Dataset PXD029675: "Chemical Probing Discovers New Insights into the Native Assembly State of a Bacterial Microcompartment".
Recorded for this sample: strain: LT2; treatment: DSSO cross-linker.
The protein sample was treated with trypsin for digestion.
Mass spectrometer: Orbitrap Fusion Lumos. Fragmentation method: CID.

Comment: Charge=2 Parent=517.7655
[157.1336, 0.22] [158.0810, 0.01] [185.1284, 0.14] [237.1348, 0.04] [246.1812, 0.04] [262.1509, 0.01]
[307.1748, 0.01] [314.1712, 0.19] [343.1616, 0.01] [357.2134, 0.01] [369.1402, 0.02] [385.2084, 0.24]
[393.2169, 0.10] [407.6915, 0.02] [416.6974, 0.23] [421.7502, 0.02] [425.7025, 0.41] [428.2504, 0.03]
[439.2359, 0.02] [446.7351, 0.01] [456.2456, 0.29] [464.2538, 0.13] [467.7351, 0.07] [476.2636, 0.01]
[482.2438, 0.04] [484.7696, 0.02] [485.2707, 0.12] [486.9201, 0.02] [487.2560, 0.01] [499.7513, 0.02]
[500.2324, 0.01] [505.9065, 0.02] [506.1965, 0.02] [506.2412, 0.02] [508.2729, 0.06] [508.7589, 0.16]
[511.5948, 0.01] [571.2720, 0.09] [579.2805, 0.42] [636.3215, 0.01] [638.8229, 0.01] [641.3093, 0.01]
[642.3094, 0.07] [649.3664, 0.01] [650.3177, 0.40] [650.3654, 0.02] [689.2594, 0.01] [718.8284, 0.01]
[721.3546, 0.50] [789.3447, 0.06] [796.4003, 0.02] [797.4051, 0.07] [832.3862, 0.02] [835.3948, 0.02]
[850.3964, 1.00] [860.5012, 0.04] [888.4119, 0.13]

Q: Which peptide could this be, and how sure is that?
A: AIEAADAM(+15.99)VK
Confidence in the match: high
Could also be: n/a

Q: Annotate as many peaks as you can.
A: 157.1336 (a2), 185.1284 (b2), 246.1812 (y2), 314.1712 (b3), 357.2134 (a4), 385.2084 (b4), 393.2169 (y3), 416.6974 (y8-H2O^2), 425.7025 (y8^2), 428.2504 (a5), 456.2456 (b5), 464.2538 (y4), 482.2438 (y9^2), 508.7589 (precursor-H2O^2), 571.2720 (b6), 579.2805 (y5), 642.3094 (b7), 650.3177 (y6), 721.3546 (y7), 789.3447 (b8), 832.3862 (y8-H2O), 850.3964 (y8), 888.4119 (b9)

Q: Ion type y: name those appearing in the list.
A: y2, y3, y4, y5, y6, y7, y8 and y9.

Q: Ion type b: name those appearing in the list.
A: b2, b3, b4, b5, b6, b7, b8 and b9.

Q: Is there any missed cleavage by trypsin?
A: Missed cleavages: none.

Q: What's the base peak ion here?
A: m/z 850.3964: y8, the last 8 residues (EAADAMVK), charge 1+.